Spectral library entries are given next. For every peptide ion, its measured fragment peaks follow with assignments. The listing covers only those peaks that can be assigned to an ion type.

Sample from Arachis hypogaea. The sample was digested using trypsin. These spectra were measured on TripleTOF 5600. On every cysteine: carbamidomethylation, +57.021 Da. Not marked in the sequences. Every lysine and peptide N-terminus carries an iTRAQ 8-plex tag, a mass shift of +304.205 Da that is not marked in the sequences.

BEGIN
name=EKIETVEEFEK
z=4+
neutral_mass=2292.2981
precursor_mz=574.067
#mz	norm. int.	Annotation
102.0544	10	Imm-E
305.2118	35	whole tag
434.2520	23	b1
451.3138	100	y1
490.3176	9	b3 2+
534.2795	7	y6-NH3 2+
562.3536	17	y2-H2O
580.3555	49	y2
596.3526	21	b5-H2O 2+
719.4128	13	b7 2+
727.4194	14	y3
856.4648	9	y4
866.5492	41	b2
951.6376	9	a3
1080.6749	9	a4
1108.6577	29	b4
1209.7128	20	b5
1291.7849	8	b6-NH3
1308.7809	18	b6
1566.8805	32	b8
1713.9469	6	b9
END
Certainty: 99%

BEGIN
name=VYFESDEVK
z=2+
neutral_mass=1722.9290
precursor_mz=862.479
#mz	norm. int.	Annotation
136.0780	2	Imm-Y
404.2742	16	b1
451.3206	11	y1
539.3481	1	a2
550.3887	3	y2
567.3441	4	b2
714.4039	4	b3
843.4480	6	b4
881.4908	6	y5
930.4861	4	b5
1045.5212	5	b6
1157.6165	2	y7
1174.5789	4	b7
1273.6317	2	b8
1320.6543	7	y8
1723.9392	100	precursor
END
Certainty: 99%